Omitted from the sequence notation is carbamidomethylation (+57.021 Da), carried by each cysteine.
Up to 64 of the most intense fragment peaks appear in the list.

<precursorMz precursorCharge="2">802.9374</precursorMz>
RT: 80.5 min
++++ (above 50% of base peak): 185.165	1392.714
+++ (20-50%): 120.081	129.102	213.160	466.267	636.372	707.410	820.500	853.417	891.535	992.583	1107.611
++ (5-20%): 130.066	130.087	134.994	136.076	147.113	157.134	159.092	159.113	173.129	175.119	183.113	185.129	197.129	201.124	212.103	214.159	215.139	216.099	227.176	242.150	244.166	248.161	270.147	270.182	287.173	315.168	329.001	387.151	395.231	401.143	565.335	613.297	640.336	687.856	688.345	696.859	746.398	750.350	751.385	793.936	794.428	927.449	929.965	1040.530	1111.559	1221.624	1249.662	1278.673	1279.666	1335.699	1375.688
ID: LVGGGNDTALAAVAFTK [high, 99%]
Calculated monoisotopic mass: 1603.8570 Da
Share of listed intensity explained: 71%
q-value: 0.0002
Protein: Gtbp-1 (WBGene00277031, A0A8R1YYR3)
Protein's organism: Pristionchus pacificus
Precursor neutral mass: 1603.860 Da
Interpreted peaks:
F immonium	120.081
y1-H2O	129.102
y1-NH3	130.087
y1	147.113
int(AL-CO)	157.134
int(AL)	185.129
a2	185.165
b2	213.160
int(AAV)	242.150
y2	248.161
b3	270.182
y3	395.231
y4	466.267
y5	565.335
b7	613.297
y6	636.372
y15-H2O++	687.856
y15-NH3++	688.345
y15++	696.859
y7	707.410
y16++	746.398
precursor-H2O++	793.936
precursor-NH3++	794.428
y8	820.500
y9	891.535
y10	992.583
b12	1040.530
y11	1107.611
y13	1278.673
y13 iso1	1279.666
y14	1335.699
y15-NH3	1375.688
y15	1392.714

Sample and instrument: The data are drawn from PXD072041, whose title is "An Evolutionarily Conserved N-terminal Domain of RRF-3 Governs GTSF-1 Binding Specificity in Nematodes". The study covers Caenorhabditis briggsae and Pristionchus pacificus. The study tests whether the nematode GTSF-1 binds the RNA-dependent RNA polymerase RRF-3, rather than PIWI, across nematode species, and maps the binding domain. Immunoprecipitation with mass spectrometry of GTSF-1 from gravid adult lysates of C. briggsae and P. pacificus was compared with rabbit IgG control pull-downs or gtsf-1 deletion animals, with 4 biological replicates. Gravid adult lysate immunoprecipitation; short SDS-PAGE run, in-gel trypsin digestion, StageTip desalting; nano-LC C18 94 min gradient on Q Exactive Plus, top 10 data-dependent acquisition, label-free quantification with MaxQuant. Sample conditions: material: whole animals (gravid adults); genotype: wild type; treatment: IgG control (rabbit IgG); time: adult; extract: immunoprecipitation. Peptides were produced with trypsin as the protease. Instrument = Q Exactive Plus; fragmentation = HCD.